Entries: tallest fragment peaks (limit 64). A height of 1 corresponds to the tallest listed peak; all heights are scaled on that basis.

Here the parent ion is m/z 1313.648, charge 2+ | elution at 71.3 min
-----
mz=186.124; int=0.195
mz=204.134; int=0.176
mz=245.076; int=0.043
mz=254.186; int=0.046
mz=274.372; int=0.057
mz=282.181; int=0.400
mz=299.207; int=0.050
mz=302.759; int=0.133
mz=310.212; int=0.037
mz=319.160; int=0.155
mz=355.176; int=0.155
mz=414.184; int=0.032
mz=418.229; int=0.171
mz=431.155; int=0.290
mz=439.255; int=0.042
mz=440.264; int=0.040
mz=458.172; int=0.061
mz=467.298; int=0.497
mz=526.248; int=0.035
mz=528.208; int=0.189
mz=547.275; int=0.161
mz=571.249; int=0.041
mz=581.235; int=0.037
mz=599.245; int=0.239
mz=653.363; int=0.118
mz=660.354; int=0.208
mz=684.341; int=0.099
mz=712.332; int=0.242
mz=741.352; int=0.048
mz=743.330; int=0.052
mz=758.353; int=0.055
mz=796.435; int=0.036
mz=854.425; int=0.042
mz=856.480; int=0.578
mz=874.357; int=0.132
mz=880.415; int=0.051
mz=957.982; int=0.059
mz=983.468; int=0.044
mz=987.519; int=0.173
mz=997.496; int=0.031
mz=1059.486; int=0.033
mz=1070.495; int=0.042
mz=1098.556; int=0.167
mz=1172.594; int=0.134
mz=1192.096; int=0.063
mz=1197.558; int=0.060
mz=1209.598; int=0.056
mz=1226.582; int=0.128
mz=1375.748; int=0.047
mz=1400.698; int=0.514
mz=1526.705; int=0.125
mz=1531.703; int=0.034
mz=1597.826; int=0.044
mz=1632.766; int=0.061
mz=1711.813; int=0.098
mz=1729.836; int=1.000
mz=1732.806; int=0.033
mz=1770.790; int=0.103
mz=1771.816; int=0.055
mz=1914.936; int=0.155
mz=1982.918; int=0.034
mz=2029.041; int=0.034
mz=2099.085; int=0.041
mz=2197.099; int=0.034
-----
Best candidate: DEWPALK[+57.0215]PTMPMGQMPVLEVDGK
Confidence: fairly confident, 90%
Chemical formula: C116H184N28O35S3 | Monoisotopic mass: 2625.2641 Da | Share of listed intensity explained: 79% | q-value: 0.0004 | Taxon: Drosophila melanogaster | Observed mass: 2625.281 Da
Matched peaks: 204.134 y2, 319.160 y3, 418.229 y4, 547.275 y5, 660.354 y6, 856.480 y8, 987.519 y9, 1172.594 y11, 1400.698 y13, 1531.703 y14, 1632.766 y15, 1729.836 y16, 1914.936 y17, 957.982 y17++, 2099.085 y19, 1098.556 y20++, 245.076 b2, 431.155 b3, 528.208 b4, 599.245 b5, 712.332 b6, 1226.582 b10, 1770.790 b15, 186.124 y2-H2O, 1711.813 y16-H2O, 581.235 b5-H2O, 880.415 b7-NH3, 571.249 a5, 282.181 PAL internal, 299.207 LK[+57.0215] internal, 310.212 PVL internal, 355.176 WPA internal, 439.255 PVLE internal, 467.298 PALK[+57.0215] internal

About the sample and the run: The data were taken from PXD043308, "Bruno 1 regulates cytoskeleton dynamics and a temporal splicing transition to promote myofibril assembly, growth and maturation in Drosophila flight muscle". The sample comes from Drosophila melanogaster. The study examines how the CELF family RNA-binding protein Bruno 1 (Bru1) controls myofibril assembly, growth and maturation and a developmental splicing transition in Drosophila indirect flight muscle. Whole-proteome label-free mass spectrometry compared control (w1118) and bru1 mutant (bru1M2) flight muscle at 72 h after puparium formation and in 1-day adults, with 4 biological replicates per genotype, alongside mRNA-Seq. Experimental condition: material: flight muscle. The peptides come from proteins digested with trypsin. Peptides were fragmented with HCD and the spectra were recorded on Q Exactive HF.